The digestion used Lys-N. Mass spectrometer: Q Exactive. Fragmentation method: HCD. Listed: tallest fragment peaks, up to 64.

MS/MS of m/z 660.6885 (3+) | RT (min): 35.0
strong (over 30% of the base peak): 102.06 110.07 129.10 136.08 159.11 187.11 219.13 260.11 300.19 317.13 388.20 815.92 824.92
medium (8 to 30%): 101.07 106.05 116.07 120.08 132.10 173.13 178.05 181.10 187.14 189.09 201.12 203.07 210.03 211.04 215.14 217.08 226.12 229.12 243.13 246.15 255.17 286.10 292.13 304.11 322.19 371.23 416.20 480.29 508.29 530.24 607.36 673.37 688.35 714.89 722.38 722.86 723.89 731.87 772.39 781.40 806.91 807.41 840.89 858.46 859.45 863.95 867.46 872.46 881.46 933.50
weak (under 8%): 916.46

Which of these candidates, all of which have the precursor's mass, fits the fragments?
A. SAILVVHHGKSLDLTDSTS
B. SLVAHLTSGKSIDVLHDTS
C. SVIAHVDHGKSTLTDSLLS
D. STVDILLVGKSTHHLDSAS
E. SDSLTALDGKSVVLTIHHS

Candidate C: SVIAHVDHGKSTLTDSLLS.

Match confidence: 99%
What each peak is: 106.05 y1; 219.13 y2; 187.11 b2; 300.19 b3; 371.23 b4; 508.29 b5; 607.36 b6; 722.38 b7; 859.45 b8; 916.46 b9; 673.37 b13^2+; 723.89 b14^2+; 781.40 b15^2+; 824.92 b16^2+; 881.46 b17^2+; 201.12 y2-H2O; 714.89 b14-H2O^2+; 772.39 b15-H2O^2+; 815.92 b16-H2O^2+; 872.46 b17-H2O^2+; 159.11 a2; 480.29 a5; 187.14 internal TL-CO; 189.09 internal ST; 203.07 internal DS; 215.14 internal TL; 217.08 internal TD; 286.10 internal TDS-H2O; 304.11 internal TDS; 322.19 internal IAH; 110.07 imm H